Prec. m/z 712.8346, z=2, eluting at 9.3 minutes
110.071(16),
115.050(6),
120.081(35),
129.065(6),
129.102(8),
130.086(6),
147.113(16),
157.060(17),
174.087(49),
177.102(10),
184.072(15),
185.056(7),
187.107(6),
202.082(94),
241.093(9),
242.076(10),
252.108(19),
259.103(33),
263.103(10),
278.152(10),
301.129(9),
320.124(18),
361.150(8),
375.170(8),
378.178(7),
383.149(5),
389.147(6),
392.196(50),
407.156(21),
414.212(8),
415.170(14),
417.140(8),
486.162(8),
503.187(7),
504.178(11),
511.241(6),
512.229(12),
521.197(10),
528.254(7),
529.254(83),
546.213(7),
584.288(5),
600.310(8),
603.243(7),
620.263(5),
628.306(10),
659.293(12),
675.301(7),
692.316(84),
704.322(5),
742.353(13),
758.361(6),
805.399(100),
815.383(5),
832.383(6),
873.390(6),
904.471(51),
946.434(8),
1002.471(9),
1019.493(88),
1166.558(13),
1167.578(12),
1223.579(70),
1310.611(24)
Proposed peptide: NSGFDVLYHNMK (99%)
Mods: none
Chemical formula: C63H93N17O19S
Error: -0.6 ppm
Intensity explained: 85%
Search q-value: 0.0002
Precursor neutral mass: 1423.655 Da
Peak labels: y6 at 805.399 | b2 at 202.082 | y8 at 1019.493 | y5 at 692.316 | y4 at 529.254 | y10 at 1223.579 | y7 at 904.471 | y3 at 392.196 | a2 at 174.087 | Imm-F at 120.081 | b3 at 259.103 | y11 at 1310.611 | internal SGFD at 407.156 | internal HN at 252.108 | internal GFD at 320.124 | y1 at 147.113 | Imm-H at 110.071 | b2-H2O at 184.072 | internal YHN at 415.170 | y9 at 1166.558 | y4-NH3 at 512.229 | internal FD at 263.103 | y2 at 278.152 | b5 at 521.197 | b3-NH3 at 242.076 | b3-H2O at 241.093 | internal YH at 301.129 | y8-NH3 at 1002.471 | internal LYH at 414.212 | y1-H2O at 129.102 | y3-NH3 at 375.170 | b5-H2O at 503.187 | internal LYHN at 528.254 | internal YHNM at 546.213 | b6-NH3 at 603.243 | b2-NH3 at 185.056 | b4-NH3 at 389.147 | y4-H2O at 511.241 | y1-NH3 at 130.086 | precursor-NH3^2+ at 704.322 | internal HNM at 383.149 | b6 at 620.263

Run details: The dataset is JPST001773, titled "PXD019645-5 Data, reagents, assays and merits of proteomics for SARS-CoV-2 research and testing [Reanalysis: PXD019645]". Digestion of the proteins employed trypsin. MS instrument: Orbitrap Fusion Lumos.